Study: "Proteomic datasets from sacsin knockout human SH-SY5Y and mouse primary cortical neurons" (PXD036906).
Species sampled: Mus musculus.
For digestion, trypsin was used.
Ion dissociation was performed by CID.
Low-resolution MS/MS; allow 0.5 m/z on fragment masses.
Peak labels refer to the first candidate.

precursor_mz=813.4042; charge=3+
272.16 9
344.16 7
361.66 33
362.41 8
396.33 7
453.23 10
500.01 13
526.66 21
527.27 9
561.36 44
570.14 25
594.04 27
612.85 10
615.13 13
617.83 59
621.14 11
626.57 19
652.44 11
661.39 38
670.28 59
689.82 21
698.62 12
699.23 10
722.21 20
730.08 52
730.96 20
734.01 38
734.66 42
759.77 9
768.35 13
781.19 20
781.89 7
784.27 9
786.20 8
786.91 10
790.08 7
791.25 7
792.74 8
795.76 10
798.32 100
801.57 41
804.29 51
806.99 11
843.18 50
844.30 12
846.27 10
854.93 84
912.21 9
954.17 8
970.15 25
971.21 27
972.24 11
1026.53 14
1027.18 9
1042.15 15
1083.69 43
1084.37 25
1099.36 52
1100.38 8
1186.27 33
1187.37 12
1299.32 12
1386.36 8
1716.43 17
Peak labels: {"b1": 344.16, "b4²⁺": 361.66, "b5²⁺": 396.33, "b6²⁺": 453.23, "y4": 500.01, "b7²⁺": 526.66, "b8²⁺": 570.14, "y11²⁺ or b3": 594.04, "y5": 615.13, "b9²⁺": 626.57, "y18³⁺ or b10-H2O²⁺": 661.39, "b10²⁺": 670.28, "b11-H2O²⁺": 689.82, "b11²⁺": 698.62, "b4": 722.21, "y6": 730.08, "y6 M+1": 730.96, "b12²⁺": 734.66, "b5": 791.25, "b13²⁺": 798.32, "y7": 843.18, "y7 M+1": 844.30, "b14-NH3²⁺ or b14-H2O²⁺": 846.27, "b14²⁺": 854.93, "b15²⁺": 912.21, "y8-NH3": 954.17, "b16²⁺": 970.15, "y8": 971.21, "y8 M+1": 972.24, "b17²⁺": 1027.18, "y9": 1042.15, "b18²⁺": 1083.69, "y10": 1099.36, "y10 M+1": 1100.38, "y11": 1186.27, "y11 M+1": 1187.37, "y12": 1299.32, "y13": 1386.36}
Rank 1: (tmt)-NLHQS(-h2o)NFSLSGAQIDDNNPR - good
Modifications: a TMT 6/10/11-plex tag on the N-terminus and dehydration on S5; Monoisotopic mass: 2437.1937 Da; Matched intensity: 67%; Bond coverage: 16 of 19; Protein match: Dihydropyrimidinase-related protein 1 (Crmp1, P97427); Stretches of unproven order: L2-Q4, P19-R20